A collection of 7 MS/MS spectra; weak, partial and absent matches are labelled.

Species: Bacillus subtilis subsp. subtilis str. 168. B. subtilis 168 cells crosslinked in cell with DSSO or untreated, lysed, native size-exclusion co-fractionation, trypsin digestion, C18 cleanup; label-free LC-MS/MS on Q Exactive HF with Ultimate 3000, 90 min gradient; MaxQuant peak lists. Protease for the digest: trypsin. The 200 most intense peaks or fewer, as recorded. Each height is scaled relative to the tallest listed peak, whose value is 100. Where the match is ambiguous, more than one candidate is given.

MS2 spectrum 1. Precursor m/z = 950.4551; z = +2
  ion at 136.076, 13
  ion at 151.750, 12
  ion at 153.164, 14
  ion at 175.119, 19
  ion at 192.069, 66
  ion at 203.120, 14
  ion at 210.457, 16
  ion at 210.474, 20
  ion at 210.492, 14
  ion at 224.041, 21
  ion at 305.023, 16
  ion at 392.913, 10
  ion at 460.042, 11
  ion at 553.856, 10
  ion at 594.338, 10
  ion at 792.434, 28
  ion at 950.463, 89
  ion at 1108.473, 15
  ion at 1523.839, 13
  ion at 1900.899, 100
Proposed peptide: MVYREGQEDVIQYNR (prob. 0.60); alternatively anything else (prob. 0.40)
Assignments:
| m/z | ion |
|---|---|
| 792.434 | y6 |
| 175.119 | y1 |
| 1108.473 | b9 |
| 203.120 | a2 |
| 136.076 | imm(Y) |

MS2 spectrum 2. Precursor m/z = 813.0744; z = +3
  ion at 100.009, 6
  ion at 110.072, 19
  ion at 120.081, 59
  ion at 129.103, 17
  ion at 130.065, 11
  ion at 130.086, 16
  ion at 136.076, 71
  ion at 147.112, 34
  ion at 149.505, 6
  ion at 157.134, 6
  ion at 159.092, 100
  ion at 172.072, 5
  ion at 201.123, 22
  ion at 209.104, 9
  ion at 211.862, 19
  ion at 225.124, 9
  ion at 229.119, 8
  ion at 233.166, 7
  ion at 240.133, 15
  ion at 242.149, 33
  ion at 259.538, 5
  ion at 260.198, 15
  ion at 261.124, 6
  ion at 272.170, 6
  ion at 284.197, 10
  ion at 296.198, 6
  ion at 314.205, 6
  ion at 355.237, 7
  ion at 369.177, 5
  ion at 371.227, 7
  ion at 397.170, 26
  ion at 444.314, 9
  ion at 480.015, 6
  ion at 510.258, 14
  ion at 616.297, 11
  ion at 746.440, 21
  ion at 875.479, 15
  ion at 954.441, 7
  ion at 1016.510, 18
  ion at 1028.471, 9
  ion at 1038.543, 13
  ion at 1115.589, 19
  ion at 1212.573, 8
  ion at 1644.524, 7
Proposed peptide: IQIYVGNYDFWYESSQLALK (prob. 0.90)
Assignments:
| m/z | ion |
|---|---|
| 159.092 | imm(W) |
| 136.076 | imm(Y) |
| 120.081 | imm(F) |
| 147.112 | y1 |
| 242.149 | b2 |
| 746.440 | y7 |
| 129.103 | y1-H2O |
| 130.086 | y1-NH3 |
| 260.198 | y2 |
| 875.479 | y8 |
| 1038.543 | y9 |
| 225.124 | b2-NH3 |
| 444.314 | y4 |
| 355.237 | b3 |
| 314.205 | y3-NH3 |
| 172.072 | internal GN |

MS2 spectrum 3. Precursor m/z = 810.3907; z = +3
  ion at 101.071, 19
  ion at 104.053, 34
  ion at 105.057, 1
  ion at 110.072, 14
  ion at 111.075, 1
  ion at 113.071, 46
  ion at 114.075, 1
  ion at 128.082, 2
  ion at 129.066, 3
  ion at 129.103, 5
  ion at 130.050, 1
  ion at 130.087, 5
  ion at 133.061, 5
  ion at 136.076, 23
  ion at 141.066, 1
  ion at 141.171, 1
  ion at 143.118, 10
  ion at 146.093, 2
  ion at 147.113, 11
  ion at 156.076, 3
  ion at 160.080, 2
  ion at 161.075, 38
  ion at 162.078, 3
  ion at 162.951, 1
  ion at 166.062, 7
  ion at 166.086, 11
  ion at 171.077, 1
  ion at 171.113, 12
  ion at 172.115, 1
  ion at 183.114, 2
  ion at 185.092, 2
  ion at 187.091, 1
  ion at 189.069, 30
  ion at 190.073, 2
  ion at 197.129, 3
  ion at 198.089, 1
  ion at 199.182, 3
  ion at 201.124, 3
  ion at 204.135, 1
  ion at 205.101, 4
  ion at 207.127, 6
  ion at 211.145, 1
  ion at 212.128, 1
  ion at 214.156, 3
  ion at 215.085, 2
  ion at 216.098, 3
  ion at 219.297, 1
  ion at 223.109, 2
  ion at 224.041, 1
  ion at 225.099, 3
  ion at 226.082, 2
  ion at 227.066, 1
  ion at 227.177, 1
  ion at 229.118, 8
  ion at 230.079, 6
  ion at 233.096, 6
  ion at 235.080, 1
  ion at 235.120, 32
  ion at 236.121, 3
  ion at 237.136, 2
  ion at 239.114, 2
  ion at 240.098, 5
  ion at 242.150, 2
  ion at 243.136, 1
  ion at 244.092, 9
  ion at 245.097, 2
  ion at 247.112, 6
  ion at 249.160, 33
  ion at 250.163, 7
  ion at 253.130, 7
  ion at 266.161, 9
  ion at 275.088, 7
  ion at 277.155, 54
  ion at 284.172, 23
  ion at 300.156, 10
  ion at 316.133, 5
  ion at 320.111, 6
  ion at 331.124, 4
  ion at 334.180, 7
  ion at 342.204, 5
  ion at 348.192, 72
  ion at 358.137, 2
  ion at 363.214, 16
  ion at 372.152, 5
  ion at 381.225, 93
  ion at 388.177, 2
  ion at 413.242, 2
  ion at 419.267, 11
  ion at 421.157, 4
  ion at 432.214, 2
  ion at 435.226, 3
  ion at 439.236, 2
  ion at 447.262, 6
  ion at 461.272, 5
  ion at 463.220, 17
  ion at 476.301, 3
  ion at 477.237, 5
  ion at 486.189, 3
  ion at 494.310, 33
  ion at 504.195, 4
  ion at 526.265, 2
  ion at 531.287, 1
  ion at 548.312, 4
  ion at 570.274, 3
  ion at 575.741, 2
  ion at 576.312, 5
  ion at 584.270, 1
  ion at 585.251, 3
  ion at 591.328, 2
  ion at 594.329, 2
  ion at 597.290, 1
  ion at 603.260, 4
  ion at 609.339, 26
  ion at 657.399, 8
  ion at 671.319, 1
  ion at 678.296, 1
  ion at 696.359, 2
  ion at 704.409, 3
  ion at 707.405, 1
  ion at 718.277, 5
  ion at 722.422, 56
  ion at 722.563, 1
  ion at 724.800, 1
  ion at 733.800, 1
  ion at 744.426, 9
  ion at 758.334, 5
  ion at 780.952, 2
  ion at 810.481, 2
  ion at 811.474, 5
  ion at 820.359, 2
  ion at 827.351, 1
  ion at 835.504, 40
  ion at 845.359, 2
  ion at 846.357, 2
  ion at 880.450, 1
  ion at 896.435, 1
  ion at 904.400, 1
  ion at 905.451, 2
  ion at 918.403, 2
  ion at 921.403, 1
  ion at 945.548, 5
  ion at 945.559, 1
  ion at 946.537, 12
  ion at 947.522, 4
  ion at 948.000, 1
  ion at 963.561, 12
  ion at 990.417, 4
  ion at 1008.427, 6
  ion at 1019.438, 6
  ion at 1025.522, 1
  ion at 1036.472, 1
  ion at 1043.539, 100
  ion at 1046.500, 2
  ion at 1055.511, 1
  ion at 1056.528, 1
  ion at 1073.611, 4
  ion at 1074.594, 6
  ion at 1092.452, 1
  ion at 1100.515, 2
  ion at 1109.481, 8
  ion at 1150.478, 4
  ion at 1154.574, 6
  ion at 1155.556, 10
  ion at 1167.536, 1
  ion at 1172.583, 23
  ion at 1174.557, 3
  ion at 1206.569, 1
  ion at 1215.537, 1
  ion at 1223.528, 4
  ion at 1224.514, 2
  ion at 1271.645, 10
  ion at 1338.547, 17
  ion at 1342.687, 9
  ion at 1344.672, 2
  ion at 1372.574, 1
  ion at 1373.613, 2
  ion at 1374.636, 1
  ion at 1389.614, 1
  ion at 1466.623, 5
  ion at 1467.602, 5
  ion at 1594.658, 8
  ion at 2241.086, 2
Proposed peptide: GMMTTVHSYTNDQQILDLPHK (prob. 0.99)
Assignments:
| m/z | ion |
|---|---|
| 381.225 | y3 |
| 722.422 | y6 |
| 835.504 | y7 |
| 161.075 | a2 |
| 104.053 | imm(M) |
| 494.310 | y4 |
| 235.120 | internal PH |
| 189.069 | b2 |
| 609.339 | y5 |
| 284.172 | y2 |
| 136.076 | imm(Y) |
| 101.071 | imm(Q) |
| 1338.547 | b12 |
| 363.214 | y3-H2O |
| 110.072 | imm(H) |
| 963.561 | y8 |
| 946.537 | y8-NH3 |
| 147.113 | y1 |
| 244.092 | internal DQ |
| 266.161 | y2-H2O |
| 229.118 | internal LD |
| 1594.658 | b14 |
| 1109.481 | b10 |
| 320.111 | b3 |
| 1074.594 | y9-NH3 |
| 233.096 | internal MT |
| 230.079 | internal ND |
| 1008.427 | b9 |
| 372.152 | internal DQQ |
| 758.334 | b7 |
| 130.087 | y1-NH3 |
| 1466.623 | b13 |
| 129.103 | y1-H2O |
| 945.548 | y8-H2O |
| 342.204 | internal ILD |
| 1073.611 | y9-H2O |
| 205.101 | internal MT-CO |
| 990.417 | b9-H2O |
| 331.124 | internal TND |
| 603.260 | b6-H2O |
| 421.157 | b4 |
| 1223.528 | b11 |
| 504.195 | b5-H2O |
| 214.156 | internal QI-CO |
| 216.098 | internal TN |
| 704.409 | y6-H2O |
| 162.078 | a2+i |
| 225.099 | internal HS |
| 201.124 | internal TV |
| 199.182 | internal IL-CO |
| 476.301 | y4-H2O |
| 236.121 | internal PH+i |
| 358.137 | internal NDQ |
| 846.357 | b8+i |
| 190.073 | b2+i |
| 845.359 | b8 |
| 591.328 | y5-H2O |
| 242.150 | internal QI |
| 237.136 | internal VH |
| 183.114 | internal TV-H2O |
| 245.097 | internal DQ+i |
| 2241.086 | y19 |
| 215.085 | internal MT-H2O |
| 724.800 | b13-H2O²⁺ |
| 227.177 | internal IL |
| 198.089 | internal TN-H2O |
| 111.075 | imm(H)+i |
| 733.800 | b13²⁺ |
| 827.351 | b8-H2O |
| 896.435 | y15-NH3²⁺ |
| 211.145 | internal LP |
| 105.057 | imm(M)+i |

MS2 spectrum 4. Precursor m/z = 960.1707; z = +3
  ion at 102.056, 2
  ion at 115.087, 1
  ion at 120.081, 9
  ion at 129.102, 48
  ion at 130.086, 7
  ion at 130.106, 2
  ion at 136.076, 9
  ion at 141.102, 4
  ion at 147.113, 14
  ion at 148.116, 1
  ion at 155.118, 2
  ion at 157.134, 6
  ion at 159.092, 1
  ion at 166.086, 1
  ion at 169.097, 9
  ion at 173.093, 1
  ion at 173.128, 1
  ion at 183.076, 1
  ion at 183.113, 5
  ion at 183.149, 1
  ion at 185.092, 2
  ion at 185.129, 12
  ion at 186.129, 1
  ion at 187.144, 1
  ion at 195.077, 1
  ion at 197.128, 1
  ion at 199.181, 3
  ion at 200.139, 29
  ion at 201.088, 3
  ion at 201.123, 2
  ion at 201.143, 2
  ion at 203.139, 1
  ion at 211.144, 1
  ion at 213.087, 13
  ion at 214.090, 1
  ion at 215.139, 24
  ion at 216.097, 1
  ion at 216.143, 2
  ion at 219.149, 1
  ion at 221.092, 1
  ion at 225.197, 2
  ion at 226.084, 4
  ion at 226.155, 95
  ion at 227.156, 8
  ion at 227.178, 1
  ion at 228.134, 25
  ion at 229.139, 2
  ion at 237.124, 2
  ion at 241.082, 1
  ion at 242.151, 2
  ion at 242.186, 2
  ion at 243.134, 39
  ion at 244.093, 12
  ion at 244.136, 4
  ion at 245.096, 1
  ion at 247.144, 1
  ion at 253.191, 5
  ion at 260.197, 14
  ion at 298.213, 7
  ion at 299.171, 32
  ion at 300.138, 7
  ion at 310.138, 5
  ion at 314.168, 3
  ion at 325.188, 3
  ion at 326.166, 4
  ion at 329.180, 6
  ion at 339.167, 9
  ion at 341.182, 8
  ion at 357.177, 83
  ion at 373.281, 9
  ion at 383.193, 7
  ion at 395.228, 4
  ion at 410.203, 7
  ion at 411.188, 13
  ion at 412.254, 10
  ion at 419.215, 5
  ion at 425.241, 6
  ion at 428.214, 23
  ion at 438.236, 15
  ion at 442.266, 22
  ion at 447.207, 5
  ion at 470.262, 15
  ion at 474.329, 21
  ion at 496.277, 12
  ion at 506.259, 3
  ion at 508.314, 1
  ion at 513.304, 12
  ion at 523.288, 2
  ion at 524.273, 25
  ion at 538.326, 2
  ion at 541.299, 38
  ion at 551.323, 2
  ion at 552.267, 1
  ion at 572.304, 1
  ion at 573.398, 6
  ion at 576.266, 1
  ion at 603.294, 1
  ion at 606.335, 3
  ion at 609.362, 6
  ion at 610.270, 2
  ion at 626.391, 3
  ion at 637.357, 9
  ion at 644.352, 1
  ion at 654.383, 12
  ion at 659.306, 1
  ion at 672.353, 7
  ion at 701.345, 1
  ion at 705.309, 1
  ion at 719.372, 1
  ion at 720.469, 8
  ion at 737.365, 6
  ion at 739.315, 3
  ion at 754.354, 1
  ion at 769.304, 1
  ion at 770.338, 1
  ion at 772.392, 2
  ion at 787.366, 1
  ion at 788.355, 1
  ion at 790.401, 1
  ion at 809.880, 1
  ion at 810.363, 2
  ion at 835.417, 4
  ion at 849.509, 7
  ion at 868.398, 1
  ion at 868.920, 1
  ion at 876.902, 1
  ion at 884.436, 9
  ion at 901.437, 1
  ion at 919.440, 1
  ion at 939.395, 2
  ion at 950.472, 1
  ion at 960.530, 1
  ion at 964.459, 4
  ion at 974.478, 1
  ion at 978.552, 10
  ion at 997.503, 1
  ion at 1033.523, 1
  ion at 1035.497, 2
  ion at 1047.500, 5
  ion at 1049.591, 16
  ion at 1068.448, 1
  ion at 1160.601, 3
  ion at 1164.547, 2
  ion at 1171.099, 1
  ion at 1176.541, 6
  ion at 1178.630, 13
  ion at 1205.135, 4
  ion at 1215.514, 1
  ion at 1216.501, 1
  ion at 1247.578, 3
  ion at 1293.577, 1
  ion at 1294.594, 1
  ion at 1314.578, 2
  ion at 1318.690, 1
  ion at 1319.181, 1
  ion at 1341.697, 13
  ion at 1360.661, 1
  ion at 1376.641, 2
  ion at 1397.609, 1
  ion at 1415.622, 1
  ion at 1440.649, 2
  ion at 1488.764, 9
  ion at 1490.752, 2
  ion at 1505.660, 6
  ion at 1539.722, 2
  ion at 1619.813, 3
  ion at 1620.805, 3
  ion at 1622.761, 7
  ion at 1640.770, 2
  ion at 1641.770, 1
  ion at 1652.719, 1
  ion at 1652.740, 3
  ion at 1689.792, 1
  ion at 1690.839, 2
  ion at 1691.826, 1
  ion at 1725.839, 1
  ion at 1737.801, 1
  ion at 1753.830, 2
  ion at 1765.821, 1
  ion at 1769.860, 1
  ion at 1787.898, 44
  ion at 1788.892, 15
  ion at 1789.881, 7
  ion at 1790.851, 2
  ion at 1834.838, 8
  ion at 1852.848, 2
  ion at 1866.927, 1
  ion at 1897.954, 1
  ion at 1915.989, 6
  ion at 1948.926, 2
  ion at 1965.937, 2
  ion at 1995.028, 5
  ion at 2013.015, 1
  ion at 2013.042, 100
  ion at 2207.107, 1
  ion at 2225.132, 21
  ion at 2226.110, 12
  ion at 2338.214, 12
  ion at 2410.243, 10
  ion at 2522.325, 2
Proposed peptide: LENIAIPDPKPAMFYEAEEFVTLIK (prob. 0.99)
Assignments:
| m/z | ion |
|---|---|
| 2013.042 | y17 |
| 226.155 | internal PK |
| 357.177 | b3 |
| 129.102 | y1-H2O |
| 1787.898 | y15 |
| 243.134 | b2 |
| 541.299 | b5 |
| 299.171 | internal NIA |
| 200.139 | internal NI-CO |
| 524.273 | b5-NH3 |
| 228.134 | internal NI |
| 215.139 | a2 |
| 428.214 | internal ENIA |
| 442.266 | a4 |
| 474.329 | y4 |
| 2225.132 | y19 |
| 1049.591 | y9 |
| 438.236 | internal PDPK |
| 470.262 | b4 |
| 1788.892 | y15+i |
| 147.113 | y1 |
| 260.197 | y2 |
| 213.087 | internal PD |
| 1178.630 | y10 |
| 1341.697 | y11 |
| 513.304 | a5 |
| 244.093 | internal EN |
| 185.129 | internal IA |
| 654.383 | b6 |
| 2338.214 | y20 |
| 412.254 | internal NIAI |
| 978.552 | y8 |
| 637.357 | b6-NH3 |
| 339.167 | b3-H2O |
| 120.081 | imm(F) |
| 373.281 | y3 |
| 1488.764 | y12 |
| 169.097 | internal PA |
| 136.076 | imm(Y) |
| 227.156 | internal PK+i |
| 341.182 | internal DPK |
| 720.469 | y6 |
| 300.138 | internal PAM |
| 1789.881 | y15+2i |
| 849.509 | y7 |
| 298.213 | internal IAI |
| 672.353 | internal PKPAMF |
| 130.086 | y1-NH3 |
| 573.398 | y5 |
| 1915.989 | y16 |
| 157.134 | internal IA-CO |
| 329.180 | a3 |
| 183.113 | internal VT-H2O |
| 447.207 | internal PAMF |
| 310.138 | internal PDP |
| 1995.028 | y17-H2O |
| 1205.135 | y21²⁺ |
| 244.136 | b2+i |
| 226.084 | internal EN-H2O |
| 141.102 | internal PA-CO |
| 626.391 | a6 |
| 739.315 | internal PAMFYE |
| 201.088 | internal EA |
| 199.181 | internal LI-CO |
| 1620.805 | y13+i |
| 1619.813 | y13 |
| 610.270 | internal PAMFY |
| 229.139 | internal NI+i |
| 185.092 | internal PD-CO |
| 102.056 | imm(E) |
| 216.143 | a2+i |
| 2522.325 | y22 |
| 201.143 | internal NI-CO+i |
| 201.123 | internal VT |
| 130.106 | y1-H2O+i |
| 523.288 | b5-H2O |
| 242.186 | y2-H2O |
| 1690.839 | y14 |
| 1318.690 | y23²⁺ |
| 187.144 | y3²⁺ |
| 173.093 | internal EA-CO |
| 211.144 | internal IP |
| 2207.107 | y19-H2O |
| 214.090 | internal PD+i |
| 173.128 | internal VT-CO |
| 245.096 | internal EN+i |
| 1319.181 | y23²⁺+i |
| 183.076 | internal EA-H2O |
| 183.149 | internal IP-CO |
| 219.149 | internal FV-CO |
| 247.144 | internal FV |
| 148.116 | y1+i |
| 216.097 | internal EN-CO |
| 227.178 | internal LI |

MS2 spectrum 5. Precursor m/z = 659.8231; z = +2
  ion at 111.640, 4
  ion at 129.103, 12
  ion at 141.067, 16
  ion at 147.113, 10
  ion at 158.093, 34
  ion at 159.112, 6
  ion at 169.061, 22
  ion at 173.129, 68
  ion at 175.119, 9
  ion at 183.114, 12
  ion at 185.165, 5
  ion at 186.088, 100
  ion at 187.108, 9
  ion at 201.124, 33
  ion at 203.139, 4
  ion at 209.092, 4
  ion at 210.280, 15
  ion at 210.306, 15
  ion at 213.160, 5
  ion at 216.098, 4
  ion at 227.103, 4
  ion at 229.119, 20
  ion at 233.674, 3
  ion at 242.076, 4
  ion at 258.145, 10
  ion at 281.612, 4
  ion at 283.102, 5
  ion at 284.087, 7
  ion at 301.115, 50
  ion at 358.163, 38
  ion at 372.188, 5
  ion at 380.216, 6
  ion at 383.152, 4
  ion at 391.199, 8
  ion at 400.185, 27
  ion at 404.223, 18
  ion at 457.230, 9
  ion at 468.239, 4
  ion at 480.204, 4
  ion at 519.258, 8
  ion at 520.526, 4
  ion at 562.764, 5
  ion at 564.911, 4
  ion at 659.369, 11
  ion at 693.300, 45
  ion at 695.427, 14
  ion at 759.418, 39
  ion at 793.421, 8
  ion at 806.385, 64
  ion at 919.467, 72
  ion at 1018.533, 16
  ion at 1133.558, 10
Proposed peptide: NADVLIC[+71.0371]DTAGR (prob. 0.90)
Assignments:
| m/z | ion |
|---|---|
| 186.088 | b2 |
| 919.467 | y8 |
| 806.385 | y7 |
| 301.115 | b3 |
| 693.300 | y6 |
| 158.093 | a2 |
| 400.185 | b4 |
| 169.061 | b2-NH3 |
| 404.223 | y4 |
| 1018.533 | y9 |
| 1133.558 | y10 |
| 175.119 | y1 |
| 519.258 | y5 |
| 284.087 | b3-NH3 |
| 372.188 | a4 |
| 283.102 | b3-H2O |
| 213.160 | internal VL |
| 185.165 | internal VL-CO |

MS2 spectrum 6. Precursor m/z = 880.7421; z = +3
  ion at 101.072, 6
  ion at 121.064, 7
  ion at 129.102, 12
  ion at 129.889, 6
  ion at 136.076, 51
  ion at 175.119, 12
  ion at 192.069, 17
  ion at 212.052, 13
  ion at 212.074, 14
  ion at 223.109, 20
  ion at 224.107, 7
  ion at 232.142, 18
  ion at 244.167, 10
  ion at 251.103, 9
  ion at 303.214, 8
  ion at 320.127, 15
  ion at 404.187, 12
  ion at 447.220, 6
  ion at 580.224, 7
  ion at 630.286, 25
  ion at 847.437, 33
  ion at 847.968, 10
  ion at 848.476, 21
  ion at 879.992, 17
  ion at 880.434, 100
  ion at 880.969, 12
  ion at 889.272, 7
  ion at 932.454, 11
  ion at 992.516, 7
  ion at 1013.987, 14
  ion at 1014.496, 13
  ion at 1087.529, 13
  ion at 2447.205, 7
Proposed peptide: YSSEFYGPFRDAANSTPQFGDRK (prob. 0.90)
Assignments:
| m/z | ion |
|---|---|
| 136.076 | imm(Y) |
| 847.437 | y7 |
| 223.109 | a2 |
| 320.127 | b3-H2O |
| 1013.987 | y18²⁺ |
| 1087.529 | y19²⁺ |
| 1014.496 | y18²⁺+i |
| 129.102 | y1-H2O |
| 932.454 | y17²⁺ |
| 251.103 | b2 |
| 303.214 | y2 |
| 101.072 | imm(Q) |

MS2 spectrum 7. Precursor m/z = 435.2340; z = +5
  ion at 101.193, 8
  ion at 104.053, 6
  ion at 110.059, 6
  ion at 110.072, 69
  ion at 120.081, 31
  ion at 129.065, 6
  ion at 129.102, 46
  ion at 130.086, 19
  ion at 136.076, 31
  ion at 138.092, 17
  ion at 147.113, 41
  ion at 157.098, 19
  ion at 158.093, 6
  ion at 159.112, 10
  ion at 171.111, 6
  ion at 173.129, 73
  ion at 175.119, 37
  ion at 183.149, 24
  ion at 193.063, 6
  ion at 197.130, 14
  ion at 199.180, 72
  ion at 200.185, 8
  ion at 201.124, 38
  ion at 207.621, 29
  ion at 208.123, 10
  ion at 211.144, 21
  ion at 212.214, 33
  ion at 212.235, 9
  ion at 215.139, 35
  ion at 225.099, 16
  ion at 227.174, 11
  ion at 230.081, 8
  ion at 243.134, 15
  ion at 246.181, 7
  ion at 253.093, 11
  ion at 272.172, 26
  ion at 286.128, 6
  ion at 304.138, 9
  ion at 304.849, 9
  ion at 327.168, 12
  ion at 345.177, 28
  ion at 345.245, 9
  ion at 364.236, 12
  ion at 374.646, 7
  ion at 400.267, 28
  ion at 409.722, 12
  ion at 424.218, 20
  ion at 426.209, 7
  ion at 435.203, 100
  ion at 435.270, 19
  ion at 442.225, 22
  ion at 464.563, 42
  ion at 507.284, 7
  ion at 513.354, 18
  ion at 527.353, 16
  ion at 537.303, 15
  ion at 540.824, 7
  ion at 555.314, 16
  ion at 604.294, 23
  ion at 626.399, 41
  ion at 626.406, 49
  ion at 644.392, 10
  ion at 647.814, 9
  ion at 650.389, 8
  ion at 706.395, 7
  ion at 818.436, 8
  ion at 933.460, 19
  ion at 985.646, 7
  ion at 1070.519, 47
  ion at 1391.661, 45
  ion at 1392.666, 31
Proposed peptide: TVGSPLLLPSHHDC[+71.0371]MIKPR (prob. 0.90)
Assignments:
| m/z | ion |
|---|---|
| 173.129 | a2 |
| 199.180 | internal LL-CO |
| 110.072 | imm(H) |
| 1070.519 | y8 |
| 129.102 | internal VG-CO |
| 1391.661 | y11 |
| 464.563 | y11³⁺ |
| 201.124 | b2 |
| 175.119 | y1 |
| 1392.666 | y11+i |
| 400.267 | y3 |
| 345.177 | b4 |
| 272.172 | y2 |
| 183.149 | internal PL-CO |
| 604.294 | y9²⁺ |
| 442.225 | b5 |
| 211.144 | internal PL |
| 424.218 | b5-H2O |
| 933.460 | y7 |
| 157.098 | internal VG |
| 513.354 | y4 |
| 555.314 | b6 |
| 225.099 | internal SH |
| 537.303 | b6-H2O |
| 327.168 | b4-H2O |
| 409.722 | y6²⁺ |
| 227.174 | internal LL |
| 253.093 | internal HD |
| 644.392 | y5 |
| 647.814 | y10²⁺ |
| 200.185 | internal LL-CO+i |
| 650.389 | b7-H2O |
| 818.436 | y6 |
| 158.093 | y1-NH3 |
| 104.053 | imm(M) |